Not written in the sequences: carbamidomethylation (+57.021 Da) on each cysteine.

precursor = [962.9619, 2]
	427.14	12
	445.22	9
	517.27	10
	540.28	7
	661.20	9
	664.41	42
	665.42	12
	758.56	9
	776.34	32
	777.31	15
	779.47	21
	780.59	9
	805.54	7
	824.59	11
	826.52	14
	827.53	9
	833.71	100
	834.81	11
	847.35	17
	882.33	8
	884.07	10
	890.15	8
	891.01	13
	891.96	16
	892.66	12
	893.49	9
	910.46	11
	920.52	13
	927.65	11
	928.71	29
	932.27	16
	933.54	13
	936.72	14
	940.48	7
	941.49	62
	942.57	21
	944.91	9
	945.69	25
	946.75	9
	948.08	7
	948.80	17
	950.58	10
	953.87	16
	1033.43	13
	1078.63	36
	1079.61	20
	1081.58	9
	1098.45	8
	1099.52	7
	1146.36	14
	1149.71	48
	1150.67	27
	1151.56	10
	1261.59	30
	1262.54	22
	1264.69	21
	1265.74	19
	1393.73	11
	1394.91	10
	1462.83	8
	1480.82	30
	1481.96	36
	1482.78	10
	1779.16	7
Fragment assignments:
mz,ion
427.14,b5-H2O
445.22,b5
517.27,y5 or b11(2+)
540.28,y10(2+)
661.20,b7
664.41,y6
665.42,y6 13C
776.34,b8
777.31,b8 13C
779.47,y7
780.59,y7 13C
824.59,y16-H2O(2+) or b17-H2O(2+)
833.71,y16(2+) or b17(2+)
847.35,b9
890.15,b18(2+)
891.01,y17(2+)
892.66,y8
953.87,parent-H2O(2+)
1033.43,b11
1078.63,y10
1079.61,y10 13C
1149.71,y11
1150.67,y11 13C
1261.59,b13
1262.54,b13 13C
1264.69,y12
1265.74,y12 13C
1393.73,y13
1394.91,y13 13C
1480.82,y14
Match: SGDGKSEDAGELDFSGLLK
Conf.: 99%
Mods: none | Formula: C81H129N21O33 | Theoretical neutral mass: 1923.9062 Da | Matched intensity: 57% | Cleavages seen: 10 of 18 | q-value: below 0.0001 | Organism: Mus musculus | Measured neutral mass: 1923.909 Da | Order taken from the database: S1-G2, D3-K5, G10-E11, F14-L18

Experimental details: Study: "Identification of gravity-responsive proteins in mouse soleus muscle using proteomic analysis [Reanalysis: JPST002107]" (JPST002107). This sample is of Mus musculus origin. The peptides come from proteins digested with trypsin. Measured on LTQ Orbitrap Elite. Fragments were measured at unit resolution, so match them within 0.5 m/z.